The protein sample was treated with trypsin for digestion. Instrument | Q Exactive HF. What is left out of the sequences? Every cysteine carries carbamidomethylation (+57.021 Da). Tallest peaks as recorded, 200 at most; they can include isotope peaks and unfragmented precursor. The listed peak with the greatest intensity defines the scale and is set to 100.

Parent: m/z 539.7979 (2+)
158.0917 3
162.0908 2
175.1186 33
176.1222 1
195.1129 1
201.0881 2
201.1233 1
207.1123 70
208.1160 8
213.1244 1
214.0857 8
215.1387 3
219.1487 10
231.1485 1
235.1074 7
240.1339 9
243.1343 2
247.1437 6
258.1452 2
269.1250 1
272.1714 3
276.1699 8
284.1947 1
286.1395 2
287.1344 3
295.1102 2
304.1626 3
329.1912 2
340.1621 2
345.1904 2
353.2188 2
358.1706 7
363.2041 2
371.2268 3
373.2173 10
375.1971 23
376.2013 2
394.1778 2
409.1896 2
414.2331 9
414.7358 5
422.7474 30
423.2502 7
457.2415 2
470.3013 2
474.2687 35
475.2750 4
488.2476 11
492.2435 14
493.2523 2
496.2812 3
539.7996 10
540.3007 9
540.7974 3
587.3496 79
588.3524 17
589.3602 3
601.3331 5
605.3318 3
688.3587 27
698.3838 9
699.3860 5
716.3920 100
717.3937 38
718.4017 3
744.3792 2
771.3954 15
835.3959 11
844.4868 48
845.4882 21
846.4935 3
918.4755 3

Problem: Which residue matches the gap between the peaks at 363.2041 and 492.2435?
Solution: gap=129.0394; residue=glutamate (E); residue mass=129.0426

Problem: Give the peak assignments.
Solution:
mz,ion
175.1186,y1 +R
304.1626,y2 +E
375.1971,y3 +A
474.2687,y4 +V
587.3496,y5 +L
716.3920,y6 +E
844.4868,y7 +K
422.7474,y7²⁺
496.2812,y8²⁺ +F
235.1074,b2 +SF
363.2041,b3 +K
492.2435,b4 +E
605.3318,b5 +L
158.0917,y1-NH3
287.1344,y2-NH3
358.1706,y3-NH3
457.2415,y4-NH3
698.3838,y6-H2O
414.2331,y7-NH3²⁺
345.1904,b3-H2O
207.1123,a2
539.7996,prec²⁺
201.0881,internal AE
215.1387,internal EL-CO
240.1339,internal KE-H2O
243.1343,internal EL
258.1452,internal KE
276.1699,internal FK
284.1947,internal LVA
353.2188,internal KEL-H2O
371.2268,internal KEL
176.1222,y1 13C
208.1160,a2 13C
376.2013,y3 13C
414.7358,y7-NH3²⁺ 13C
423.2502,y7²⁺ 13C
475.2750,y4 13C
540.3007,prec²⁺ 13C
540.7974,prec²⁺ 13C2
588.3524,y5 13C
589.3602,y5 13C2
699.3860,y6-H2O 13C
717.3937,y6 13C
718.4017,y6 13C2
845.4882,y7 13C
846.4935,y7 13C2

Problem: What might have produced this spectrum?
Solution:
- SFKELVAER - very high